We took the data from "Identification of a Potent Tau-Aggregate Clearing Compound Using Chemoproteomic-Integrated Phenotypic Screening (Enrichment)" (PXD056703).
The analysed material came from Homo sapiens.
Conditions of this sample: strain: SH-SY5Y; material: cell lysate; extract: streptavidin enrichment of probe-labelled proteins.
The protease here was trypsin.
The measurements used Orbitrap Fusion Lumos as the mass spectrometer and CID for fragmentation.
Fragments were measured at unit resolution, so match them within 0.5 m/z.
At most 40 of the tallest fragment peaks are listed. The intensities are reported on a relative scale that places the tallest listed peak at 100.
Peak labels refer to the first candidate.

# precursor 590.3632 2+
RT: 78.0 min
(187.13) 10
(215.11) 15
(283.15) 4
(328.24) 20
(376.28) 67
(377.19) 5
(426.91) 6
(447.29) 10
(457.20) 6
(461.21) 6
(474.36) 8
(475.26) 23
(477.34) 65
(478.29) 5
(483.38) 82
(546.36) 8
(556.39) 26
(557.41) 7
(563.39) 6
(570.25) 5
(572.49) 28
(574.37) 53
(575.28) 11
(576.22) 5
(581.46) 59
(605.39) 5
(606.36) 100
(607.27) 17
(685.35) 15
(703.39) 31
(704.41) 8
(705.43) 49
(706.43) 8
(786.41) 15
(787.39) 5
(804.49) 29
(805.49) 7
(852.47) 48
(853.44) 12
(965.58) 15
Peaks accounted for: 606.36: y3; 483.38: y6++; 376.28: y1; 477.34: y2; 581.46: precursor-H2O++; 574.37: b5; 705.43: y4; 852.47: y5; 703.39: b6; 804.49: b7; 556.39: b5-H2O; 475.26: b4; 328.24: b3; 607.27: y3 13C; 965.58: y6; 685.35: b6-H2O; 786.41: b7-H2O; 215.11: b2; 853.44: y5 13C; 575.28: b5 13C; 187.13: a2; 447.29: a4; 546.36: a5; 704.41: b6 13C; 474.36: y6-H2O++; 706.43: y4 13C; 557.41: b5-H2O 13C; 805.49: b7 13C; 426.91: y5++; 457.20: b4-H2O; 377.19: y1 13C; 478.29: y2 13C; 787.39: b7-H2O 13C
Sequence: TIIFVETK[+229.1629]
P(correct): 99%
Close rivals: -
Modifications: a TMT 6/10/11-plex tag on K8
Monoisotopic mass: 1178.7114 Da
Precursor mass error: +0.4 ppm
Share of listed intensity explained: 93%
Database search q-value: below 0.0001
Source protein: Probable ATP-dependent RNA helicase DDX17 (DDX17, Q92841)
Location: 421-428
Species: Homo sapiens
Measured neutral mass: 1178.712 Da